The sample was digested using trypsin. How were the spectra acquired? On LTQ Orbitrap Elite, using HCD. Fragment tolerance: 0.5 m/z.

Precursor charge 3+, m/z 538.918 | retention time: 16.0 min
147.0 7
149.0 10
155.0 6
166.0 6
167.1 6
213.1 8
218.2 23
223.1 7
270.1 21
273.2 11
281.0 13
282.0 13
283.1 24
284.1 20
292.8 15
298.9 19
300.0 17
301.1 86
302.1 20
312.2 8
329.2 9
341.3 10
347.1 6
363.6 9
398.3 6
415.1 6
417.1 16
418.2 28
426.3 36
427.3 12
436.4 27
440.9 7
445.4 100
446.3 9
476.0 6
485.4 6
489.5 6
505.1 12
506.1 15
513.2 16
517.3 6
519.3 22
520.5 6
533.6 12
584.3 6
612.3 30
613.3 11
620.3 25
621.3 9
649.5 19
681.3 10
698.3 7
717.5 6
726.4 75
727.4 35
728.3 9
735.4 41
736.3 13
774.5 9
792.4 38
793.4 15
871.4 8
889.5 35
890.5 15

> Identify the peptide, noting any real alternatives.
1) YHPDVNPGDTTAEAK - 0.99

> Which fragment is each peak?
- 147.0: y1
- 218.2: y2
- 273.2: a2
- 283.1: b2-18
- 301.1: b2
- 329.2: y3-18
- 347.1: y3
- 363.6: b6(2+)
- 398.3: b3
- 418.2: y4
- 436.4: y9-18(2+)
- 440.9: b8(2+)
- 445.4: y9(2+)
- 513.2: b4
- 519.3: y5
- 520.5: y5+i
- 584.3: a5
- 612.3: b5
- 613.3: b5+i
- 620.3: y6
- 621.3: y6+i
- 698.3: a6
- 726.4: b6 or y14(2+)
- 792.4: y8
- 793.4: y8+i
- 871.4: y9-18
- 889.5: y9
- 890.5: y9+i

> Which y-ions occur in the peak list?
y1, y2, y3, y4, y5, y6, y8 and y9.